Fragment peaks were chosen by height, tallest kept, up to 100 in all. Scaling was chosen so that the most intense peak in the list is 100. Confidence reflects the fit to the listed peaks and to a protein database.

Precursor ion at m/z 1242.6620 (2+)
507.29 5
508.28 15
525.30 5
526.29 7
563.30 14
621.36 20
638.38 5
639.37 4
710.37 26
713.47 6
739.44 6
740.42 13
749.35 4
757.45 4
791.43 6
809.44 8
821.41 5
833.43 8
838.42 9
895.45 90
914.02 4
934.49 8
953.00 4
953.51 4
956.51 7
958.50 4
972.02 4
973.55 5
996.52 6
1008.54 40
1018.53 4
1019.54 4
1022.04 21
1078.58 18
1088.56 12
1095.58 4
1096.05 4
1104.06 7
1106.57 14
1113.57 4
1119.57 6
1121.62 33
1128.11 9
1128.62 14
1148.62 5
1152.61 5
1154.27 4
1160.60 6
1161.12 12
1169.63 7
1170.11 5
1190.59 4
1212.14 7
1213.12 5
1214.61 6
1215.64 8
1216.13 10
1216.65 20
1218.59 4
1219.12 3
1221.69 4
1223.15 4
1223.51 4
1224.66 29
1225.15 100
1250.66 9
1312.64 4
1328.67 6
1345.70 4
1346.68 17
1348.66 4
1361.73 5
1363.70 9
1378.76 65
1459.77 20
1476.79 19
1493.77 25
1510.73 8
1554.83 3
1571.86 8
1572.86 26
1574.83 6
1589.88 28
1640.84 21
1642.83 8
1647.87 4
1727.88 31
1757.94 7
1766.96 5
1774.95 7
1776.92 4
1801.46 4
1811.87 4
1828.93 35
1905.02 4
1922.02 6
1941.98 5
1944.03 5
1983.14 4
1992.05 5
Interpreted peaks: [(525.30, "b5-H2O+"), (526.29, "b5-NH3+"), (563.30, "y5+"), (638.38, "b6-H2O+"), (639.37, "b6-NH3+"), (710.37, "y6+"), (739.44, "b7-H2O+"), (740.42, "b7-NH3+"), (757.45, "b7+"), (821.41, "y7-NH3+"), (838.42, "y7+"), (895.45, "y8+"), (953.00, "b17-NH3++"), (996.52, "b18-NH3++"), (1008.54, "y9+"), (1022.04, "y18++"), (1078.58, "y19++"), (1088.56, "b10-H2O+"), (1104.06, "b20-H2O++"), (1106.57, "b10+"), (1121.62, "y10+"), (1128.11, "y20++"), (1128.62, "y20++ isotope"), (1160.60, "b21-H2O++"), (1170.11, "y21-NH3++"), (1216.65, "b11-H2O+"), (1250.66, "y11+"), (1345.70, "b12-H2O+"), (1346.68, "b12-NH3+"), (1361.73, "y12-NH3+"), (1363.70, "b12+"), (1378.76, "y12+"), (1459.77, "b13-NH3+"), (1476.79, "b13+"), (1493.77, "y13+"), (1571.86, "b14-H2O+"), (1572.86, "b14-NH3+"), (1589.88, "b14+"), (1640.84, "y14+"), (1727.88, "y15+"), (1757.94, "b16-NH3+"), (1774.95, "b16+"), (1828.93, "y16+"), (1922.02, "b17+"), (1992.05, "b18-NH3+")]
Peptide candidates:
1) QTVITLTSFDKELLGQFSSEIK	0.99
Modifications: none; Elemental formula: C112H182N26O37; Monoisotopic mass: 2483.3159 Da; Mass error: -2.6 ppm; Bond coverage: 15 of 21; Stretches of unproven order: Q1-T2, T5-L6, S18-K22

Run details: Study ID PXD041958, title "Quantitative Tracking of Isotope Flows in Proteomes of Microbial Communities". Enzyme: trypsin. Setup: LTQ Orbitrap Velos, CID.